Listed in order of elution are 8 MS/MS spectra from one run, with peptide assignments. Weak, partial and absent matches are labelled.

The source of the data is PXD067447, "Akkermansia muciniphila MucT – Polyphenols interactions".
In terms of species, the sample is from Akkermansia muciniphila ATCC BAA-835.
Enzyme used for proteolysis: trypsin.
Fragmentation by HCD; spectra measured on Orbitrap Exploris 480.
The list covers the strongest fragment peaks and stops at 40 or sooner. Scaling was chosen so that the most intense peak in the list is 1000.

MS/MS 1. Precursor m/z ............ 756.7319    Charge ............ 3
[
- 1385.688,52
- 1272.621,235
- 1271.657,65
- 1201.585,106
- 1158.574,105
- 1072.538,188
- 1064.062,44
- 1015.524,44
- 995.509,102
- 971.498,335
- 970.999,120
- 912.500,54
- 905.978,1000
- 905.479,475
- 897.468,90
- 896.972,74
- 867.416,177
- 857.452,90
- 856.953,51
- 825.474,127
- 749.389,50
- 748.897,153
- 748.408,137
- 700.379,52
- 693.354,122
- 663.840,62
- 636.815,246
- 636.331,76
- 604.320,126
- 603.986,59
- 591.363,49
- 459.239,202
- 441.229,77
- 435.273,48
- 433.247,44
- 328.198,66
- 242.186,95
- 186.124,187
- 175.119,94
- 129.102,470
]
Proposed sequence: AAGKMPPEQLKFHEELMRR [0.60]
Annotation:
- 175.119: y1
- 328.198: b4
- 441.229: b5-H2O
- 459.239: b5
- 856.953: y13^2+
- 857.452: y13^2+ 13C
- 896.972: y14-NH3^2+
- 897.468: y14-NH3^2+ 13C
- 905.479: y14^2+
- 905.978: y14^2+ 13C
- 970.999: y15^2+

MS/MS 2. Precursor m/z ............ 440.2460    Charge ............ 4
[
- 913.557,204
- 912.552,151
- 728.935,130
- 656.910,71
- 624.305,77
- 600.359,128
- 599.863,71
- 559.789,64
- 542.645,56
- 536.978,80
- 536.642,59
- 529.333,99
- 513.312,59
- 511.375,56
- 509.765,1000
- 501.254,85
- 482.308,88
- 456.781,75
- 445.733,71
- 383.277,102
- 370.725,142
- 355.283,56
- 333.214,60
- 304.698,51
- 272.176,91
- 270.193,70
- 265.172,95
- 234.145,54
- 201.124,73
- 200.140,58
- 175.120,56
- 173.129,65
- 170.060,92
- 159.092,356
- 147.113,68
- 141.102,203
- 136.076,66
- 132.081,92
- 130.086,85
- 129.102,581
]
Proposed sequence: RILKNDPREQFWR [0.90]
Modified residues: none
Monoisotopic mass: 1756.9485 Da
Precursor error: +3.6 ppm
Protein: Glycosyl transferase family 8 (Amuc_0753, B2UQ54)
Residues whose order the peaks leave open: R1-I2, N5-D6, P7-W12
Annotation:
- 159.092: imm. W
- 175.120: y1
- 270.193: b2
- 304.698: b5-NH3^2+
- 355.283: a3
- 370.725: b6^2+
- 383.277: b3
- 501.254: y7-NH3^2+
- 509.765: y7^2+
- 511.375: b4
- 624.305: y9^2+

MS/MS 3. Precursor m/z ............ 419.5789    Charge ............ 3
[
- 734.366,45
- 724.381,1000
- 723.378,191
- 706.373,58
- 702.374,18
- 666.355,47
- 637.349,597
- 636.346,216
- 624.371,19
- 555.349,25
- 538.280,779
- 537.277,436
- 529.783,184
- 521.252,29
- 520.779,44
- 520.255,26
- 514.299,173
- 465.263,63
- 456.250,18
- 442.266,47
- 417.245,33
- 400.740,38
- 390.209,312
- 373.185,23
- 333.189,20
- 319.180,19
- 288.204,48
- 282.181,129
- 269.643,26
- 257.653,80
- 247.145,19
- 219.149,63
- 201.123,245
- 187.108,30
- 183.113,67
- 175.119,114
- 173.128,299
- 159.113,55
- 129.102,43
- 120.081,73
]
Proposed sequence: KLEALSTPELR [0.90]
Modified residues: none
Monoisotopic mass: 1255.7136 Da
Precursor error: +1.0 ppm
Protein: Carbamoyl phosphate synthase large chain (carB, B2UPH5)
Residues whose order the peaks leave open: K1-A4, S6-T7
Annotation:
- 175.119: y1
- 257.653: y4^2+
- 288.204: y2
- 417.245: y3
- 442.266: b4
- 514.299: y4
- 555.349: b5
- 624.371: b6-H2O
- 702.374: y6
Probable co-eluting peptide: ISVFGSAR [z=2] - b2 201.123, y3 333.189, y4 390.209, y5 537.277, y6 636.346, y7 723.378

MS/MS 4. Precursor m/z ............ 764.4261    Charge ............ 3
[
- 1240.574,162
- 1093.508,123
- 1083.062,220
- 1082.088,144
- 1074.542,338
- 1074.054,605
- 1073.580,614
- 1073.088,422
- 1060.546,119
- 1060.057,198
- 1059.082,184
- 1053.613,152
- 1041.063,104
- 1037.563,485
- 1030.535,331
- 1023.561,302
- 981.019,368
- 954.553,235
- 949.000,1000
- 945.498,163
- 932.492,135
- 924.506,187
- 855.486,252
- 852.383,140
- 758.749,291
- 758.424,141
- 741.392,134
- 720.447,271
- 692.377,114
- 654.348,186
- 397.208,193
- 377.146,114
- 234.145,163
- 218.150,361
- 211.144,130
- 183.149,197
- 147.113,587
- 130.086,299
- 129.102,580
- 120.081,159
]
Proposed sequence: PLFESYDRRIKQINEALAK [0.90]
Modified residues: none
Monoisotopic mass: 2290.2434 Da
Precursor error: +5.7 ppm
Protein: GGGtGRT protein (Amuc_1903, B2UNK1)
Residues whose order the peaks leave open: P1-L2, F3-D7, R8-E15
Annotation:
- 120.081: imm. F
- 129.102: y1-H2O
- 130.086: y1-NH3
- 147.113: y1
- 183.149: a2
- 211.144: b2
- 218.150: y2
- 720.447: y12^2+
- 758.424: precursor-H2O^3+
- 758.749: precursor-NH3^3+
- 852.383: b7
- 945.498: b15^2+
- 981.019: b16^2+
- 1037.563: b17^2+
- 1041.063: y17^2+
- 1073.088: b18^2+
- 1073.580: b18^2+ 13C

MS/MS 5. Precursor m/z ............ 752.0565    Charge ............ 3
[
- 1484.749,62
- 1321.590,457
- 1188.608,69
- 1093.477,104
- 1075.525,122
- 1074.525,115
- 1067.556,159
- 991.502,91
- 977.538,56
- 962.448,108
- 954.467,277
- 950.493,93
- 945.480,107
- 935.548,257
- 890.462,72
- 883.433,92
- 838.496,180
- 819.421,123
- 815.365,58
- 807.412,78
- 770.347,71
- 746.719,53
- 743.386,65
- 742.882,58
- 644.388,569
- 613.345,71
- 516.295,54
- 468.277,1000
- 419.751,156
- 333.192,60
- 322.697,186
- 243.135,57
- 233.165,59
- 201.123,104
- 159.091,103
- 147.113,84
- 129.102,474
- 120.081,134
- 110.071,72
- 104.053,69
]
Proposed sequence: FIAHDADLALLEADDPRPFK [0.90]
Modified residues: none
Monoisotopic mass: 2253.1430 Da
Precursor error: +2.1 ppm
Protein: 2-alkenal reductase (Amuc_0669, B2UPX1)
Residues whose order the peaks leave open: F1-D7, A13-D15, P16-F19
Annotation:
- 110.071: imm. H
- 120.081: imm. F
- 129.102: y1-H2O
- 147.113: y1
- 233.165: a2
- 322.697: y5^2+
- 644.388: y5
- 770.347: b7
- 883.433: b8
- 945.480: y8
- 954.467: b9
- 1067.556: b10
- 1074.525: y9
- 1075.525: y9 13C

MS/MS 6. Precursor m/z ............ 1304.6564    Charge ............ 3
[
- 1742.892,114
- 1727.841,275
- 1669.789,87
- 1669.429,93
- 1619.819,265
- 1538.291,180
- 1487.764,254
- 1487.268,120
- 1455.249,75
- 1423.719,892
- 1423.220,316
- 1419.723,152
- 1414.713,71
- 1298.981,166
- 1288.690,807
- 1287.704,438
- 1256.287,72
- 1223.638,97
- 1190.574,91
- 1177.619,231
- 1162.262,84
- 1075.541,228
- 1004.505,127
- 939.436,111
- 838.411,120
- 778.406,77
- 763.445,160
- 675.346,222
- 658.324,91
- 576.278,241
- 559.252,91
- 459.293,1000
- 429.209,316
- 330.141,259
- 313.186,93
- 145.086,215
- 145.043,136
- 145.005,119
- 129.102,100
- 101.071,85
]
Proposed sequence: SNQVFVYTKPGMDITPTVMKELNKDAPEGFDPSKK [0.90]
Modified residues: none
Monoisotopic mass: 3910.9485 Da
Precursor error: -0.3 ppm
Protein: Outer membrane chaperone Skp (OmpH) (Amuc_0405, B2UND1)
Residues whose order the peaks leave open: S1-Q3, P10-K24, P27-E28, G29-D31, P32-K35
Annotation:
- 101.071: imm. Q
- 129.102: y1-H2O
- 313.186: int(PSK)
- 330.141: b3
- 429.209: b4
- 459.293: y4
- 559.252: b5-NH3
- 576.278: b5
- 658.324: b6-NH3
- 675.346: b6
- 778.406: y7
- 838.411: b7
- 1004.505: y9
- 1075.541: y10
- 1190.574: y11
- 1298.981: precursor-NH3^3+
- 1423.220: y26^2+
- 1423.719: y26^2+ 13C
- 1487.268: y27^2+
- 1487.764: y27^2+ 13C

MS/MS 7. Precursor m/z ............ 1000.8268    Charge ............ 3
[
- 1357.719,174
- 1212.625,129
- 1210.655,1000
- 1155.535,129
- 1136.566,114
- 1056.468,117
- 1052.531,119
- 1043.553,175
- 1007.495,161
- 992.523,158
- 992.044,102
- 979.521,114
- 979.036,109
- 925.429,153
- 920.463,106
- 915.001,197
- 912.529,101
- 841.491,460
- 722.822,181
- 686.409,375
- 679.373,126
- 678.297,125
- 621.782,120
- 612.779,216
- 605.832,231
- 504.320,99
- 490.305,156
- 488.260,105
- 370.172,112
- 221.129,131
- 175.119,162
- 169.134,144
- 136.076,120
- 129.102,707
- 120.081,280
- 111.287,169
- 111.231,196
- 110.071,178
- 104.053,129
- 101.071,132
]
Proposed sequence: AGVSDHVMGAMVSMAAGAFPSNAPAVASAAVR [0.90]
Modified residues: none
Monoisotopic mass: 2999.4416 Da
Precursor error: +5.7 ppm
Protein: Uncharacterized protein (Amuc_1411, B2UKW1)
Residues whose order the peaks leave open: A1-A10, M14-A15, A16-A18, P20-N22, P24-V31
Annotation:
- 101.071: a2
- 104.053: imm. M
- 110.071: imm. H
- 120.081: imm. F
- 175.119: y1
- 370.172: int(PSNA)
- 605.832: y13^2+
- 612.779: b13-H2O^2+
- 621.782: b13^2+
- 678.297: b14-H2O^2+
- 679.373: y14^2+
- 722.822: b15^2+
- 841.491: y9
- 912.529: y10
- 925.429: b10
- 1056.468: b11
- 1155.535: b12
- 1210.655: y13
- 1357.719: y14

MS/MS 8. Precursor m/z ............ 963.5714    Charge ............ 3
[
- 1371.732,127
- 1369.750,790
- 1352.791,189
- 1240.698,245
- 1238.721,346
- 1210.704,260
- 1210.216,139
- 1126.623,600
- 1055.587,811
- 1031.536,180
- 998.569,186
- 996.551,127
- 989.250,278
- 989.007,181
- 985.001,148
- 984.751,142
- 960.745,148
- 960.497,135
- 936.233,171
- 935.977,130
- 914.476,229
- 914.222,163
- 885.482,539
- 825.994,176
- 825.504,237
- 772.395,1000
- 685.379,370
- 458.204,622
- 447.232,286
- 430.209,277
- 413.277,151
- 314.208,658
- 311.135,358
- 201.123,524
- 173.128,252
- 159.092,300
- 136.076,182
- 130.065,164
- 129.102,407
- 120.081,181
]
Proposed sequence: TVLVGPNGAGKSTLLKILAGIIPIDSGQR [0.90]
Modified residues: none
Monoisotopic mass: 2887.6859 Da
Precursor error: +2.2 ppm
Protein: ABC transporter related (Amuc_0996, B2UQT9)
Residues whose order the peaks leave open: T1-V2, P6-K16, P23-D25, S26-R29
Annotation:
- 173.128: a2
- 201.123: b2
- 314.208: b3
- 413.277: b4
- 430.209: y4-NH3
- 447.232: y4
- 772.395: y7
- 825.504: b17^2+
- 885.482: y8
- 998.569: y9
- 1055.587: y10
- 1126.623: y11
- 1210.216: y24^2+
- 1238.721: y25^2+
- 1352.791: y13